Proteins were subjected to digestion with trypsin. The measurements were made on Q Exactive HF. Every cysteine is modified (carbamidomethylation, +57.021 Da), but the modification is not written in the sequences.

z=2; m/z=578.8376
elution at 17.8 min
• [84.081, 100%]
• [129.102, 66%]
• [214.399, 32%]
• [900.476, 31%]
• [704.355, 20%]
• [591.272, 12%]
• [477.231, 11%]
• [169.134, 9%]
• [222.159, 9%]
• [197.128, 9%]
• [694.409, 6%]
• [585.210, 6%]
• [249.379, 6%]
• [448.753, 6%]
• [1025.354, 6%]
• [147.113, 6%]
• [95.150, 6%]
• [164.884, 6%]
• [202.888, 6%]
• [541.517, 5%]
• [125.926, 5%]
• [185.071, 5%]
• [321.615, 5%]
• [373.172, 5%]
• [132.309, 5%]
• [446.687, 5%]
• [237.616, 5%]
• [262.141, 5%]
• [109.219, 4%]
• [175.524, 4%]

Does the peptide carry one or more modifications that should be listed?
No, none to report.

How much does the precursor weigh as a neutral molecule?
Take the m/z, subtract 1.00728, multiply what remains by 2, and you get 1155.661 Da.

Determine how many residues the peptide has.
10 residues in total.

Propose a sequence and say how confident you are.
1. KKPVLNSQDK 0.99

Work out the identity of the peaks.
147.113 (y1), 262.141 (y2), 477.231 (y4), 591.272 (y5), 704.355 (y6), 900.476 (y8), 129.102 (y1-H2O), 373.172 (y3-NH3), 84.081 (K-NH3 immonium)

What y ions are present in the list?
y1, y2, y4, y5, y6 and y8.